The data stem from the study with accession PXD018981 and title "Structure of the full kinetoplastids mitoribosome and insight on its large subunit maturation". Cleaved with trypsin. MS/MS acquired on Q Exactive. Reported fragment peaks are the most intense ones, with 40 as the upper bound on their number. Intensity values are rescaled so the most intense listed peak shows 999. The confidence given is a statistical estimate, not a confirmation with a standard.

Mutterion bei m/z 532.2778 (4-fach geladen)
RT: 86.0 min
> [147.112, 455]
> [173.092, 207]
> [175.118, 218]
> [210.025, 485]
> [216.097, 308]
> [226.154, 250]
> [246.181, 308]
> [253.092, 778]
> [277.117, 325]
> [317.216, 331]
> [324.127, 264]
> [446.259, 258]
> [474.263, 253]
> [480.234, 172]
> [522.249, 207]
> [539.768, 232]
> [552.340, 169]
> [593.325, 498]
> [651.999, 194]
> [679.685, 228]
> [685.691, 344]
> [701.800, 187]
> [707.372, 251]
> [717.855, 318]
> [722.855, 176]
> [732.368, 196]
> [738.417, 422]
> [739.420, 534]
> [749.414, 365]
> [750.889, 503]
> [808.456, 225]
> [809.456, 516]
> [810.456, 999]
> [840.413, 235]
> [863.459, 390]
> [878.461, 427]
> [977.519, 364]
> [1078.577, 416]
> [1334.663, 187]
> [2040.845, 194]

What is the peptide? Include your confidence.
  ATNNPKSPTHTVEGVFEAVK 0.99

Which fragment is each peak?
mz,ion
750.89,y14^2+
593.33,y5
147.11,y1
878.46,y8
1078.58,y10
863.46,y16^2+
749.41,y7
977.52,y9
685.69,y19^3+
317.22,y3
277.12,int FE
717.86,b14^2+
216.10,int TN
246.18,y2
446.26,y4
707.37,y13^2+
226.15,int PK
173.09,b2
652.00,y18^3+

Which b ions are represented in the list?
b2 and b14.

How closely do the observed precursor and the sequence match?
We calculate m/z 532.2774, so the error is +0.8 ppm.

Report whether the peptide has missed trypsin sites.
Missed cleavage count: 1; located after K6.